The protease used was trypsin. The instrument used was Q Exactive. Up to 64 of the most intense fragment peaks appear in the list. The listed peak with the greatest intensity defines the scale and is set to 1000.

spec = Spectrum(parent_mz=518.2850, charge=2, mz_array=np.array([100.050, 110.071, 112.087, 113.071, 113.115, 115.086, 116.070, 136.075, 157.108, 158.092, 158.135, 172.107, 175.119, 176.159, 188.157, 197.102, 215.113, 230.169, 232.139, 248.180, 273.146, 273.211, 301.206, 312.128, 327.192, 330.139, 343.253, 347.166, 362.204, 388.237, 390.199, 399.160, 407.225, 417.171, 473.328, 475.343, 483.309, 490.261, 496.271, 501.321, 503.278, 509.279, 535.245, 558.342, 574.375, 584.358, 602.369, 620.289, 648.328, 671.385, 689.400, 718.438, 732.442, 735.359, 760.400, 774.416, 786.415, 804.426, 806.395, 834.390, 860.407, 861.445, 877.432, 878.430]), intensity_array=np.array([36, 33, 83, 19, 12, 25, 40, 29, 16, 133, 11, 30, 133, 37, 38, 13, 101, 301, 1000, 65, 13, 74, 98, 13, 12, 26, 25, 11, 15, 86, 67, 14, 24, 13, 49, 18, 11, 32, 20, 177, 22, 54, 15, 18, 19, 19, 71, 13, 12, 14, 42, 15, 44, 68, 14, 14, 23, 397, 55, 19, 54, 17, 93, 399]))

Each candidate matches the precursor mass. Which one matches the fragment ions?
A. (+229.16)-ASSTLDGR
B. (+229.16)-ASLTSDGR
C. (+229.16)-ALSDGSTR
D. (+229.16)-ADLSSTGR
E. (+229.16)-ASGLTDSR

Answer B: (+229.16)-ASLTSDGR. Series b and y, matched ions: 10 for A, 13 for B, 7 for C, 6 for D and 8 for E.

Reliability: 0.99
Peak assignments:
  112.087 imm(R-NH3)
  157.108 y1-H2O+
  158.092 y1-NH3+
  175.119 y1+
  215.113 y2-NH3+
  230.169 intact tag
  232.139 y2+
  273.211 a1+
  301.206 b1+
  330.139 y3-NH3+
  347.166 y3+
  388.237 b2+
  417.171 y4-NH3+
  473.328 a3+
  483.309 b3-H2O+
  501.321 b3+
  509.279 prec-H2O++
  535.245 y5+
  574.375 a4+
  584.358 b4-H2O+
  602.369 b4+
  648.328 y6+
  671.385 b5-H2O+
  689.400 b5+
  735.359 y7+
  786.415 b6-H2O+
  804.426 b6+
  861.445 b7+